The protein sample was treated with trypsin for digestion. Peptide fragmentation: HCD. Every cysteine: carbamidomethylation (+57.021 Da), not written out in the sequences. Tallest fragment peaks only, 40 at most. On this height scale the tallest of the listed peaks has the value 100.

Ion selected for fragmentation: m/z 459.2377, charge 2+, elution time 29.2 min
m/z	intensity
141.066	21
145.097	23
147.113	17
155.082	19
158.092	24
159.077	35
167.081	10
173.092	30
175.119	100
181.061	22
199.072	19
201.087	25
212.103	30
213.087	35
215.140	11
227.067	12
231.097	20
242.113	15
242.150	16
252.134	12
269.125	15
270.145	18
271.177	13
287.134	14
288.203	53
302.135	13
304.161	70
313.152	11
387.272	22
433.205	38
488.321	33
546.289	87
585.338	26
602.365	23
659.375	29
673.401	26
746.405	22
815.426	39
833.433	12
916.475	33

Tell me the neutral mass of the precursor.
916.461 Da = 2 × (m/z − 1.00728).

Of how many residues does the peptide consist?
Residue count: 8.

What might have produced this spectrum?
EDANTVLR
Conf.: very strong

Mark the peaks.
* 158.092 = y1-NH3
* 175.119 = y1
* 227.067 = b2-H2O
* 269.125 = int ANT-H2O
* 271.177 = y2-NH3
* 287.134 = int ANT
* 288.203 = y2
* 387.272 = y3
* 488.321 = y4
* 585.338 = y5-NH3
* 602.365 = y5
* 673.401 = y6

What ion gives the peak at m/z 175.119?
mz=175.119; ion=y1; description=the last residue (R), charge 1+

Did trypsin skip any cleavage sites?
It has none.

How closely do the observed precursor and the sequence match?
The calculated value is m/z 459.2380, and the resulting error is -0.6 ppm.

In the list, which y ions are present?
y1, y2, y3, y4, y5 and y6.